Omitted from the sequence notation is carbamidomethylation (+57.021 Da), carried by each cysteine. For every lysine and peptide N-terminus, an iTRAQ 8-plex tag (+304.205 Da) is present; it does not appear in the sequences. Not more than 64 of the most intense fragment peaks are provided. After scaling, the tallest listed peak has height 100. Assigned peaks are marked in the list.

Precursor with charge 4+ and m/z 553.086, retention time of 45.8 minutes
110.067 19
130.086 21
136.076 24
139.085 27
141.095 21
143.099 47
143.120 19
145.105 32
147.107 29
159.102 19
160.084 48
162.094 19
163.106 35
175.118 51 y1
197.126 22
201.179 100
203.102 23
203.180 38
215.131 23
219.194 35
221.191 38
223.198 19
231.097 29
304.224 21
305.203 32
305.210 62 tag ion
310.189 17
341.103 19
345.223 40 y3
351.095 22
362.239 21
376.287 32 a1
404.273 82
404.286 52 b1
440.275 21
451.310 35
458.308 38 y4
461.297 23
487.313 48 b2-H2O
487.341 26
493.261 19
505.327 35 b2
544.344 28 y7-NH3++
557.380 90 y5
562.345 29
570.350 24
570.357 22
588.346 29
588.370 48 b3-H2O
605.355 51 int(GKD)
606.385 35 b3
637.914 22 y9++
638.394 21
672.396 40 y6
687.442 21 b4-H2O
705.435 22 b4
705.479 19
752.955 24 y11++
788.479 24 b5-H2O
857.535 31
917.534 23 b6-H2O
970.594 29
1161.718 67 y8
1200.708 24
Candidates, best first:
* VTTVTEIGKDVIGLR, confident
Mods: only the fixed ones
Theoretical neutral mass: 2208.3303 Da
Bond coverage: 11 of 14
Taxon: Mus musculus
Observed mass: 2208.315 Da
Stretches of unproven order: T5-E6, G8-K9, G13-L14

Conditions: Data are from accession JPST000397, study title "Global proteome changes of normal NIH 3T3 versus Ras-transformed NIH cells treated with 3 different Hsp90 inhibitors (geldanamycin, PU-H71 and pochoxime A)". The sample comes from Mus musculus. Conditions of this sample: material: cultured fibroblast cells; time: 24 h treatment; medium: DMEM with 10% fetal bovine serum; mixed in run: normal NIH-3T3 and Ras-transformed NIH-3T3 cells treated with vehicle (DMSO), geldanamycin, PU-H71 or pochoxime A. Protease: trypsin. The spectra were recorded on TripleTOF 5600.